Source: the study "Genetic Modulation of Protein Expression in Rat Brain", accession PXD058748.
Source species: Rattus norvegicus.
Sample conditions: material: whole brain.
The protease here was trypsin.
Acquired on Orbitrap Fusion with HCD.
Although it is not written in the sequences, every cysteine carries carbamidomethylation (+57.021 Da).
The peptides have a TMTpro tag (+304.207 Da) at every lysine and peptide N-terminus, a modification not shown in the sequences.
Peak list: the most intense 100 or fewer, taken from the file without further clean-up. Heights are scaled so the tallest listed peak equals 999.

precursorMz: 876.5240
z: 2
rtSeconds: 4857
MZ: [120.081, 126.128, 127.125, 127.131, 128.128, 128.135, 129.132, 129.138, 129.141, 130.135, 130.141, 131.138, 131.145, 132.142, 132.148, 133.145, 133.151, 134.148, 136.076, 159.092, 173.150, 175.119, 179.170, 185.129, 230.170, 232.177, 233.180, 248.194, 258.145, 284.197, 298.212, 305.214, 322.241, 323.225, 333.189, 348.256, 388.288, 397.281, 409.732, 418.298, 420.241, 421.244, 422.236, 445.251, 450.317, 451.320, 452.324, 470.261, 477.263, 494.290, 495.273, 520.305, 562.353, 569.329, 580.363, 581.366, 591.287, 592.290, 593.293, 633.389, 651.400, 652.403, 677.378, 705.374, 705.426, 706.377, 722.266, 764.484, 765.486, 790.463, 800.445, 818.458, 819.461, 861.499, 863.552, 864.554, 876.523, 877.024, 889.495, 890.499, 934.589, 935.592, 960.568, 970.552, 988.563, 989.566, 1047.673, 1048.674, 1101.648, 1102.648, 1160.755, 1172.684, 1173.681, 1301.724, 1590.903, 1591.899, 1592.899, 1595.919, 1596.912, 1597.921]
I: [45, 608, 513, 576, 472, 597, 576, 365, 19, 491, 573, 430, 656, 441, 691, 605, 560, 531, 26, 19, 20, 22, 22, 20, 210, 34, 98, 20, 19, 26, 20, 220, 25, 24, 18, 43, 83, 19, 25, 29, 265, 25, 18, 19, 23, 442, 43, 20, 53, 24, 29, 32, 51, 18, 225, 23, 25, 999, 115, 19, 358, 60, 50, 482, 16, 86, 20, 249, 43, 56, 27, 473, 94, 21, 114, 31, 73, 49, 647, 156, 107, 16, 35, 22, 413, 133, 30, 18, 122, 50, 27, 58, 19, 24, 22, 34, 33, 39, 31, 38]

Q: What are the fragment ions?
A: 451.320 y1, 580.363 y2, 651.400 y3, 764.484 y4, 863.552 y5, 934.589 y6, 1047.673 y7, 1160.755 y8, 420.241 b1, 477.263 b2, 592.290 b3, 705.374 b4, 818.458 b5, 889.495 b6, 988.563 b7, 1101.648 b8, 1172.684 b9, 1301.724 b10, 562.353 y2-H2O, 633.389 y3-H2O, 800.445 b5-H2O, 970.552 b7-H2O, 677.378 a4, 790.463 a5, 861.499 a6, 960.568 a7, 876.523 parent 2+, 185.129 internal LA, 284.197 internal LAV, 298.212 internal ILA, 397.281 internal ILAV, 305.214 intact tag, 126.128 reporter ion, 127.125 reporter ion, 127.131 reporter ion, 128.128 reporter ion, 128.135 reporter ion, 129.132 reporter ion, 129.138 reporter ion, 129.141 reporter ion, 130.135 reporter ion, 130.141 reporter ion, 131.138 reporter ion, 131.145 reporter ion, 132.142 reporter ion, 132.148 reporter ion, 133.145 reporter ion, 133.151 reporter ion, 134.148 reporter ion, 421.244 b1 isotope, 452.324 y1 isotope, 581.366 y2 isotope, 593.293 b3 isotope, 652.403 y3 isotope, 706.377 b4 isotope, 765.486 y4 isotope, 819.461 b5 isotope, 864.554 y5 isotope, 877.024 parent 2+ isotope, 890.499 b6 isotope, 935.592 y6 isotope, 989.566 b7 isotope, 1048.674 y7 isotope, 1102.648 b8 isotope, 1173.681 b9 isotope

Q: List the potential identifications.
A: DGDILAVIAEK, 0.99

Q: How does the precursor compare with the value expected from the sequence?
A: We calculate m/z 876.5236, so the error is +0.5 ppm.

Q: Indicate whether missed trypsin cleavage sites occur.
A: Zero.